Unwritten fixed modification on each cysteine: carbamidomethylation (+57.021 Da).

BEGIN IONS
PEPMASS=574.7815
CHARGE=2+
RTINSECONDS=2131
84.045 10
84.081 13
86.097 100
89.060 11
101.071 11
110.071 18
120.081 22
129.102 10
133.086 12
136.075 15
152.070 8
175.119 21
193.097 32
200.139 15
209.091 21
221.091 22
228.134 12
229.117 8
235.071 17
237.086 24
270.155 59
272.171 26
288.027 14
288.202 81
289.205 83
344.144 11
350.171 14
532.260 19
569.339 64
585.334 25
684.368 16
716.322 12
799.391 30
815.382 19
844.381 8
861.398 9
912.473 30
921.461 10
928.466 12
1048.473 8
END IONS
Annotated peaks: nothing assigned
Potential peptides: unassigned
Observed mass: 1147.548 Da

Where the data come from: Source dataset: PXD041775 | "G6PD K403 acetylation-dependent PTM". The biological source of the sample is Homo sapiens. Protein cleavage by trypsin. Fragmentation: HCD; instrument: Q Exactive.